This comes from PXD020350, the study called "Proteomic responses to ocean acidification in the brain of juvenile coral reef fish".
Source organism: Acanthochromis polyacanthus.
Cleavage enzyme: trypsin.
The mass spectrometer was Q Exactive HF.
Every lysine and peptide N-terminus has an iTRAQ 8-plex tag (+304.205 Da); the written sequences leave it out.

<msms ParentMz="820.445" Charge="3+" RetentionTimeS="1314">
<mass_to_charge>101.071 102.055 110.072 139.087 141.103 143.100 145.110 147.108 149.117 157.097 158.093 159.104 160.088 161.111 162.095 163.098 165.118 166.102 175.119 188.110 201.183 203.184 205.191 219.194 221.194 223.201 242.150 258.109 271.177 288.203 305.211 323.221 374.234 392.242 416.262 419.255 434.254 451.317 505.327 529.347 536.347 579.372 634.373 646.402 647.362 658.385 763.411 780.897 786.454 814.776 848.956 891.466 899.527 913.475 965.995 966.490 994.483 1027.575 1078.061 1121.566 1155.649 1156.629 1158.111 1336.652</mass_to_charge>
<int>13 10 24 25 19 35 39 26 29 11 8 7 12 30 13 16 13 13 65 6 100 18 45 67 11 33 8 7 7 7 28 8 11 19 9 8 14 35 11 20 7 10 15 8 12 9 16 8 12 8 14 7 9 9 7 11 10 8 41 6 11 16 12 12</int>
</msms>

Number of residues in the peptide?
17 amino acid residues.

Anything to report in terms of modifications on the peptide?
No reportable modification.

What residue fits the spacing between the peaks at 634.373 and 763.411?
The step is 129.038; glutamate (E) has residue mass 129.043 and matches it.

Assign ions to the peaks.
175.119 -> y(1) | 1078.061 -> b(15)-NH3 2+ | 305.211 -> cleaved tag | 529.347 -> y(4) | 392.242 -> b(1) | 763.411 -> b(4) | 634.373 -> b(3) | 848.956 -> y(13) 2+ | 101.071 -> immonium Q | 786.454 -> y(6) | 1155.649 -> y(9) | 505.327 -> b(2) | 966.490 -> b(13) 2+ 13C | 102.055 -> immonium E | 658.385 -> y(5) | 416.262 -> y(3) | 899.527 -> y(7) | 913.475 -> y(14) 2+ | 780.897 -> b(10) 2+ | 158.093 -> y(1)-NH3 | 814.776 -> p-NH3 3+ | 1027.575 -> y(8) | 965.995 -> b(13) 2+ | 891.466 -> b(5) | 271.177 -> y(2)-NH3 | 288.203 -> y(2)

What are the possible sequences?
#1 SLEEQRQEQQLQEIQLR: 99%

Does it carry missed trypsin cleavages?
Uncut after R6; total 1.

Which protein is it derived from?
Nodal modulator (A0A3Q1F8N1), residues 699 to 715.